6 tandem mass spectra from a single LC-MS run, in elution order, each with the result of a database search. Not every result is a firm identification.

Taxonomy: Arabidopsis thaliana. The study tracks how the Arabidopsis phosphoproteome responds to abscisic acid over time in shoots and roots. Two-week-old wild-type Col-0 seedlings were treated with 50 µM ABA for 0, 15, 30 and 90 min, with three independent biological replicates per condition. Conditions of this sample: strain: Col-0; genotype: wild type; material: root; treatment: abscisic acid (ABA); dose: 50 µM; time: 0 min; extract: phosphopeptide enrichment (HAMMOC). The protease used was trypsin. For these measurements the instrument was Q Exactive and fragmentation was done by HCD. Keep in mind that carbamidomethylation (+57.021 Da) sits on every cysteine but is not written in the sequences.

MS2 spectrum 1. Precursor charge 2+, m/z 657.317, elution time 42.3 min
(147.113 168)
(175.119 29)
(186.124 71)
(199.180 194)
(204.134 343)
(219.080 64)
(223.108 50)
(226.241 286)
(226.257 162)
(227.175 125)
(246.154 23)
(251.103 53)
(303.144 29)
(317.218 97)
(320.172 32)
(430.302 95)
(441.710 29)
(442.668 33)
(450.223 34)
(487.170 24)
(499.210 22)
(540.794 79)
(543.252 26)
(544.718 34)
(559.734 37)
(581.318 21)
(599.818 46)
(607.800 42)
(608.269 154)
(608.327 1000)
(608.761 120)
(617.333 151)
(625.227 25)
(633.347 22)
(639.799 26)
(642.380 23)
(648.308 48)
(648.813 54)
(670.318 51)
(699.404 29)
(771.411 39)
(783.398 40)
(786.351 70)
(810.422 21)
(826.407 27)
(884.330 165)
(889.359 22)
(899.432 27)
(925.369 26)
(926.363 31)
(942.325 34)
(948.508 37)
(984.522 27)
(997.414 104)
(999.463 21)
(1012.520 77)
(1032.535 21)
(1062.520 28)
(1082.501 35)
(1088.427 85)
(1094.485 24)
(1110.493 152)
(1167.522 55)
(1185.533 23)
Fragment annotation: 147.11 -> y1+ +K, 204.13 -> y2+ +G, 317.22 -> y3+ +L, 430.30 -> y4+ +L, 642.38 -> y6+ +PD, 699.40 -> y7+ +G, 320.17 -> b2+ +YR, 487.17 -> b3+ +S(+79.97), 884.33 -> b7+, 442.67 -> b7++, 997.41 -> b8+ +L, 499.21 -> b8++, 1110.49 -> b9+ +L, 1167.52 -> b10+ +G, 186.12 -> y2-H2O+, 303.14 -> b2-NH3+, 786.35 -> b7-H3PO4+, 899.43 -> b8-H3PO4+, 450.22 -> b8-H3PO4++, 1012.52 -> b9-H3PO4+, 1082.50 -> a9+, 608.33 -> precursor-H3PO4++, 648.31 -> precursor-H2O++, 199.18 -> int LL-CO, 227.18 -> int LL, 648.81 -> precursor-H2O++ M+1
Leading candidate: YRS(+79.97)QGPDLLGK
Reliability: 99%
Theoretical neutral mass: 1312.6177 Da
Order not fixed by the main ion series: Y1-R2, P6-D7

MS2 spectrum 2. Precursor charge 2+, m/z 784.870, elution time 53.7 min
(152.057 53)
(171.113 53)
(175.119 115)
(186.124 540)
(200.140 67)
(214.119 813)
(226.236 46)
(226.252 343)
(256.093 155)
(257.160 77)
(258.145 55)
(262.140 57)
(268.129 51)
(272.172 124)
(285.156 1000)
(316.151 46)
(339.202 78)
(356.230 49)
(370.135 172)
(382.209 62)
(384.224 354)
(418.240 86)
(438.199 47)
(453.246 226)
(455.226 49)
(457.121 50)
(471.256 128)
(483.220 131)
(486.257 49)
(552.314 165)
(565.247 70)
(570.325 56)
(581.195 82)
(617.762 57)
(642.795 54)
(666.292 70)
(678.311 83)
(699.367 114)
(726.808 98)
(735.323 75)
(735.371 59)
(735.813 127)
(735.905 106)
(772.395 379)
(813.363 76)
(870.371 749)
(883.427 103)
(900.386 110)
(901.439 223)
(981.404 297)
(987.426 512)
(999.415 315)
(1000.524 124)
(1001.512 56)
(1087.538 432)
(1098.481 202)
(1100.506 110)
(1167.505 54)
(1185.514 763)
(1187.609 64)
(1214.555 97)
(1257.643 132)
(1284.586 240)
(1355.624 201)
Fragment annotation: 175.12 -> y1+ +R, 418.24 -> y4+ +SGV, 870.37 -> y8+, 999.42 -> y9+ +E, 1098.48 -> y10+ +V, 1185.51 -> y11+ +S, 1284.59 -> y12+ +V, 642.80 -> y12++, 1355.62 -> y13+ +A, 678.31 -> y13++, 214.12 -> b2+ +NV, 285.16 -> b3+ +A, 384.22 -> b4+ +V, 471.26 -> b5+ +S, 570.33 -> b6+ +V, 699.37 -> b7+ +E, 772.40 -> y8-H3PO4+, 901.44 -> y9-H3PO4+, 981.40 -> y9-H2O+, 1087.54 -> y11-H3PO4+, 1167.51 -> y11-H2O+, 1257.64 -> y13-H3PO4+, 268.13 -> b3-NH3+, 453.25 -> b5-H2O+, 552.31 -> b6-H2O+, 186.12 -> a2+, 257.16 -> a3+, 356.23 -> a4+, 171.11 -> int VA, 258.15 -> int AVS, 316.15 -> int SVE
Leading candidate: NVAVSVEPTSS(+79.97)SGVR
Reliability: 50%
Alternative assignments: NVAVSVEPTS(+79.97)SSGVR [35%]; NVAVSVEPT(+79.97)SSSGVR [10%]
The site of the modification is ambiguous.

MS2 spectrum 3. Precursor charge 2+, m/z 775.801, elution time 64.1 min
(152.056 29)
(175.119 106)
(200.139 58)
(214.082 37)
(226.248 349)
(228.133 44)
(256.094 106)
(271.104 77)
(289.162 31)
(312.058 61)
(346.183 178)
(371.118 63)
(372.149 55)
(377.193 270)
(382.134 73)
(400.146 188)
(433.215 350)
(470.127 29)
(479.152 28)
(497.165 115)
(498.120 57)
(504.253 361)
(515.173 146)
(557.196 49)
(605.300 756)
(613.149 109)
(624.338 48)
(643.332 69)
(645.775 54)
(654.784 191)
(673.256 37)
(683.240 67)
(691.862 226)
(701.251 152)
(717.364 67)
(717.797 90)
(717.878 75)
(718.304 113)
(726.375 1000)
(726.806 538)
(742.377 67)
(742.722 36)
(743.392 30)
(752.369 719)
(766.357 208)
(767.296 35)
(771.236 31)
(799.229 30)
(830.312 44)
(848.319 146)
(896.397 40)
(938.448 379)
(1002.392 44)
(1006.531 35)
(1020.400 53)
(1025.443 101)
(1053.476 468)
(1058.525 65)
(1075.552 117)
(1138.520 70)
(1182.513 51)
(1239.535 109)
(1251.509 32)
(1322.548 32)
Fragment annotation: 175.12 -> y1+ +R, 289.16 -> y2+ +N, 346.18 -> y3+ +G, 433.22 -> y4+ +S, 504.25 -> y5+ +A, 605.30 -> y6+ +T, 752.37 -> y7+ +F, 938.45 -> y8+ +W, 1053.48 -> y9+ +D, 1182.51 -> y10+ +E, 1239.54 -> y11+ +G, 312.06 -> b3+ +SGS(+79.97), 498.12 -> b5+ +GE, 613.15 -> b6+ +D, 799.23 -> b7+ +W, 654.78 -> y12-H3PO4++, 214.08 -> b3-H3PO4+, 271.10 -> b4-H3PO4+, 400.15 -> b5-H3PO4+, 515.17 -> b6-H3PO4+, 701.25 -> b7-H3PO4+, 848.32 -> b8-H3PO4+, 1020.40 -> b10-H3PO4+, 470.13 -> a5+, 771.24 -> a7+, 726.81 -> precursor-H3PO4++
Leading candidate: SGS(+79.97)GEDWFTASGNR
Reliability: 95%
Theoretical neutral mass: 1549.5835 Da
Order not fixed by the main ion series: S1-S3

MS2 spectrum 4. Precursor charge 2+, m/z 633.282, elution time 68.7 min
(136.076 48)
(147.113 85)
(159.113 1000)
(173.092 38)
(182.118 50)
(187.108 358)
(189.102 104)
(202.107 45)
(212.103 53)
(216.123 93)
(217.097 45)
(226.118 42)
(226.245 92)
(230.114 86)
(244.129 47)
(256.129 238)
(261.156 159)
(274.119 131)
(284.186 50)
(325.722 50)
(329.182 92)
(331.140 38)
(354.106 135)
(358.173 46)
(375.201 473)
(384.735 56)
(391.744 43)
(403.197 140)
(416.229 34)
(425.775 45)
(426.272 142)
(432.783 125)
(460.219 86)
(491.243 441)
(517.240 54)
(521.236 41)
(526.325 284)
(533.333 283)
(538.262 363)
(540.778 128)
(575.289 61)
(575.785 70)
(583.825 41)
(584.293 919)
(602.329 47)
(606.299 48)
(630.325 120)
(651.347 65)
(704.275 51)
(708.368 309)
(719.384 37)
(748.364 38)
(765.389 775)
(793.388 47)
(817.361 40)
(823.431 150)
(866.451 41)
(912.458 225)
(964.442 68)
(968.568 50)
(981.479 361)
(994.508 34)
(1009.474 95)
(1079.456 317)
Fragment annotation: 147.11 -> y1+ +K, 261.16 -> y2+ +N, 375.20 -> y3+ +N, 538.26 -> y4+ +Y, 651.35 -> y5+ +I, 708.37 -> y6+ +G, 765.39 -> y7+ +G, 912.46 -> y8+ +F, 1079.46 -> y9+ +S(+79.97), 187.11 -> b2+ +SV, 354.11 -> b3+ +S(+79.97), 244.13 -> y2-NH3+, 358.17 -> y3-NH3+, 521.24 -> y4-NH3+, 748.36 -> y7-NH3+, 981.48 -> y9-H3PO4+, 491.24 -> y9-H3PO4++, 540.78 -> y10-H3PO4++, 256.13 -> b3-H3PO4+, 403.20 -> b4-H3PO4+, 460.22 -> b5-H3PO4+, 517.24 -> b6-H3PO4+, 630.33 -> b7-H3PO4+, 793.39 -> b8-H3PO4+, 159.11 -> a2+, 584.29 -> precursor-H3PO4++, 136.08 -> Y immonium
Leading candidate: SVS(+79.97)FGGIYNNK
Reliability: 99%
Theoretical neutral mass: 1264.5489 Da
Order not fixed by the main ion series: S1-V2

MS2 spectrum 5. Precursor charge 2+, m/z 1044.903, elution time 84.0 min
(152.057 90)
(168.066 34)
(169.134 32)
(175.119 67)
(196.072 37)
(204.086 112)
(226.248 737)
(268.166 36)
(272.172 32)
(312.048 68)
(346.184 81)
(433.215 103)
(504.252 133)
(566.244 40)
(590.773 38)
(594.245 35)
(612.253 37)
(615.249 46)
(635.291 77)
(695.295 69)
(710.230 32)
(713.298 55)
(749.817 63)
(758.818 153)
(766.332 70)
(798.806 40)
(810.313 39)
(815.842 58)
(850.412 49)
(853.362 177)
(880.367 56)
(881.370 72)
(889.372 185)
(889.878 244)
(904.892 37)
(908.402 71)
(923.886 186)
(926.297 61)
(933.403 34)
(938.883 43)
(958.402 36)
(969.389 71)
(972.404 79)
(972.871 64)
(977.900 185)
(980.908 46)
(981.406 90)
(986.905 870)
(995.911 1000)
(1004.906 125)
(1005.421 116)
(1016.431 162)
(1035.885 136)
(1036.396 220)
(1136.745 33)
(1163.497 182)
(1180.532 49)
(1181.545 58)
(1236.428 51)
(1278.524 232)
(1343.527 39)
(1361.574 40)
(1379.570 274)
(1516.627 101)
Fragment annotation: 175.12 -> y1+ +R, 346.18 -> y4+ +GGG, 433.22 -> y5+ +S, 504.25 -> y6+ +A, 635.29 -> y7+ +M, 766.33 -> y8+ +M, 853.36 -> y9+ +S, 1016.43 -> y10+ +Y, 1163.50 -> y11+ +F, 1278.52 -> y12+ +D, 1379.57 -> y13+ +T, 1516.63 -> y14+ +H, 758.82 -> y14++, 815.84 -> y15++ +N, 889.37 -> y16++ +F, 972.87 -> y17++ +S(+79.97), 710.23 -> b6+, 926.30 -> b8+ +TD, 1236.43 -> b10+ +FY, 749.82 -> y14-H2O++, 880.37 -> y16-H2O++, 923.89 -> y17-H3PO4++, 612.25 -> b6-H3PO4+, 713.30 -> b7-H3PO4+, 995.91 -> precursor-H3PO4++, 1035.89 -> precursor-H2O++, 1036.40 -> precursor-NH3++, 889.88 -> y16++ M+1
Leading candidate: GSS(+79.97)FNHTDFYSMMASGGGR
Reliability: 98%
Theoretical neutral mass: 2087.7867 Da
Order not fixed by the main ion series: G1-S2

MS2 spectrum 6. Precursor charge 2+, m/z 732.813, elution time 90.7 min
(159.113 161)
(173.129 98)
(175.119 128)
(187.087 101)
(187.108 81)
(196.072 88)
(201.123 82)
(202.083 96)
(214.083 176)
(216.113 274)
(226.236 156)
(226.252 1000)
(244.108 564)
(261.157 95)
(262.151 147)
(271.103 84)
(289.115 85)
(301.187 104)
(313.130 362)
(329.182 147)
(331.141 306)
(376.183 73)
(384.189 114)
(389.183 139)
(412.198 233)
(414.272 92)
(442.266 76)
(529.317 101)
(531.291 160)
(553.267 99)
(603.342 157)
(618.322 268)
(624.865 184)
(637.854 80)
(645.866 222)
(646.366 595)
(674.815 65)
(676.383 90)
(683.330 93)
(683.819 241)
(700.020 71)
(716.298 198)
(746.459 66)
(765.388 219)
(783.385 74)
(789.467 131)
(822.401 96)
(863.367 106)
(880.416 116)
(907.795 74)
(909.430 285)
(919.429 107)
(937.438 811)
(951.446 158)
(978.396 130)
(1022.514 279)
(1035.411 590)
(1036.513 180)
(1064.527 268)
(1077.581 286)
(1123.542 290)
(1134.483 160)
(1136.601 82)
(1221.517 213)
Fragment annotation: 175.12 -> y1+ +R, 262.15 -> y2+ +S, 716.30 -> y6+, 863.37 -> y7+ +F, 978.40 -> y8+ +D, 1035.41 -> y9+ +G, 1134.48 -> y10+ +V, 1221.52 -> y11+ +S, 244.11 -> b2+ +GW, 331.14 -> b3+ +S, 531.29 -> y5-H3PO4+, 618.32 -> y6-H3PO4+, 765.39 -> y7-H3PO4+, 880.42 -> y8-H3PO4+, 937.44 -> y9-H3PO4+, 1036.51 -> y10-H3PO4+, 1123.54 -> y11-H3PO4+, 313.13 -> b3-H2O+, 412.20 -> b4-H2O+, 216.11 -> a2+, 683.82 -> precursor-H3PO4++, 159.11 -> int SV-CO, 173.13 -> int SL-CO, 187.11 -> int SV, 201.12 -> int SL
Leading candidate: GWSVGDFSSLS(+79.97)SR
Reliability: 70%
Alternative assignments: GWSVGDFSS(+79.97)LSSR [25%]
The site of the modification is ambiguous.
Probably co-isolated: GTGLILGTEFVDNK (2+, m/z 732.39): 261.16 -> y2+, 329.18 -> b4+, 376.18 -> y3+, 442.27 -> b5+, 909.43 -> y8+, 1022.51 -> y9+